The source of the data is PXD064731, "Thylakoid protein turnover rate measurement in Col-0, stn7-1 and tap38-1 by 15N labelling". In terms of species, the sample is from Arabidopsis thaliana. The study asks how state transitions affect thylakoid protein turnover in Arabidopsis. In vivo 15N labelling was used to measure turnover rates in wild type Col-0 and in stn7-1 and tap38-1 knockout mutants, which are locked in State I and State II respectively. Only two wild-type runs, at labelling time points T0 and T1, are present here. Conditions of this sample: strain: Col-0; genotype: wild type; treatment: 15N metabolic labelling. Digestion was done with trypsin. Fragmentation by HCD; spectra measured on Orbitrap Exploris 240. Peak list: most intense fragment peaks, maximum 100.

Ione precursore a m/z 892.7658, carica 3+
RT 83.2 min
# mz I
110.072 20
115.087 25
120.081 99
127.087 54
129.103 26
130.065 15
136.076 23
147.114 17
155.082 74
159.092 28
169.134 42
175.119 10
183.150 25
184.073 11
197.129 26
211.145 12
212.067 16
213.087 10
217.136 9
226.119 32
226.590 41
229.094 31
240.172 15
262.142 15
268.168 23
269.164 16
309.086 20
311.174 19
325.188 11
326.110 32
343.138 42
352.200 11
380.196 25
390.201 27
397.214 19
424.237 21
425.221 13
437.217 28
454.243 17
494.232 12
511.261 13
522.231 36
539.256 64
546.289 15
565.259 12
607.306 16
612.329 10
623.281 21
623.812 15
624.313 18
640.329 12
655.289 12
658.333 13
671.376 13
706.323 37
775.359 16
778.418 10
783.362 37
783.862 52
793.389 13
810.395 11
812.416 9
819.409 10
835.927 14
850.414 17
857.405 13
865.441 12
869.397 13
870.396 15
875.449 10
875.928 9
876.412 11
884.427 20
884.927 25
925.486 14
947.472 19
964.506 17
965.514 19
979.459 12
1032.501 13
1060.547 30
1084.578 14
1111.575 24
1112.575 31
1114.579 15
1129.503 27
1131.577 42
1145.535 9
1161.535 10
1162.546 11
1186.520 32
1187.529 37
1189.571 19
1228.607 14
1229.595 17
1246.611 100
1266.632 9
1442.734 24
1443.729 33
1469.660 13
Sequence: WPLGWPVGAFPGPQGPYYC(+57.02)GVGADK
Confidence: very high, 99%
Other possibilities: none in contention
Chemical formula: C128H174N30O32S; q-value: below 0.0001; Observed mass: 2675.276 Da; Order not shown by the fragments: W1-G4, P6-A9, P11-Q14, P16-Y17, G20-V21, G22-A23
What each peak is:
120.081  F immonium
783.862  y15++ iso1
783.362  y15++
1187.529  y11 iso1
706.323  y7
1186.520  y11
1112.575  b10 iso1
437.217  internal PGPQG
159.092  W immonium
390.201  y4
1129.503  y10
129.103  y1-H2O
380.196  internal PGPQ
1111.575  b10
268.168  internal PLG
136.076  Y immonium
965.514  b9 iso1
454.243  b4
147.114  y1
964.506  b9
262.142  y2
546.289  y6
869.397  y8
640.329  b5
565.259  y10++
325.188  internal PVGA
612.329  a5
875.449  b8-H2O